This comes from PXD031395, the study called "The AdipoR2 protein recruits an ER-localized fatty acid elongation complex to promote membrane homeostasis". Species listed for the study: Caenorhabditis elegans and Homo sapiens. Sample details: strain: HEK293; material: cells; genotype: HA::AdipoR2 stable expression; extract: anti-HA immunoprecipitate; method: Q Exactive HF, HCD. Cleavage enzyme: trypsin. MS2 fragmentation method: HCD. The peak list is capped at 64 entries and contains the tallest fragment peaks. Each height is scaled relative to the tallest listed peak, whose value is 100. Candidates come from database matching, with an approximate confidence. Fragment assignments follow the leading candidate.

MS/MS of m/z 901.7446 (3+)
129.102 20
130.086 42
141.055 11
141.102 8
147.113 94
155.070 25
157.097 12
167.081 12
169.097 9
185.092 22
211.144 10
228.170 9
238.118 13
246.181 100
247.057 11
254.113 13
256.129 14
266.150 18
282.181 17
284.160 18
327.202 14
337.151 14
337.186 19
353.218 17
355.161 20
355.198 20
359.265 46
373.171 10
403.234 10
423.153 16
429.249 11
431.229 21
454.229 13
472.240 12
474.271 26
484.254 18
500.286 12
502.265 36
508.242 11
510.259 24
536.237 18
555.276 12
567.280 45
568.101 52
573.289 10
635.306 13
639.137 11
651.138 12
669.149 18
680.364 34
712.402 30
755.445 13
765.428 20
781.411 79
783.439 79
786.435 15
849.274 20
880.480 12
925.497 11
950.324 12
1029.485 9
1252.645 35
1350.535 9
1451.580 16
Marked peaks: 147.113: y_1 | 246.181: y_2 | 359.265: y_3 | 510.259: y_4 | 567.280: y_5 | 680.364: y_6 | 781.411: y_7 | 1252.645: y_12 | 169.097: b_2 | 256.129: b_3 | 355.198: b_4 | 502.265: b_5 | 712.402: b_7 | 783.439: b_8 | 1029.485: b_10 | 1350.535: b_13 | 1451.580: b_14 | 129.102: y_1-H2O | 130.086: y_1-NH3 | 228.170: y_2-H2O | 238.118: b_3-H2O | 337.186: b_4-H2O | 484.254: b_5-H2O | 765.428: b_8-H2O | 141.102: a_2 | 327.202: a_4 | 474.271: a_5 | 755.445: a_8 | 157.097: internal-PS-CO | 167.081: internal-PS-H2O | 185.092: internal-PS | 211.144: internal-PL | 247.057: internal-PC[Methylthio] | 266.150: internal-PSV-H2O | 282.181: internal-PLA | 284.160: internal-PSV | 373.171: internal-TPSS | 423.153: internal-TLGC[Trioxidation] | 429.249: internal-FPLA | 431.229: internal-PSVF | 472.240: internal-PSSTV | 568.101: internal-PC[Methylthio]C[Methylthio]GD | 573.289: internal-PSSTVT | 669.149: internal-PC[Methylthio]C[Methylthio]GDT
Candidate peptides:
1. APSVFPLAPC[Methylthio]C[Methylthio]GDTPSSTVTLGC[Trioxidation]LVK - highly likely, 90%
Calculated monoisotopic mass: 2702.2134 Da
Precursor error: -0.5 ppm
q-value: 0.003
Precursor neutral mass: 2702.212 Da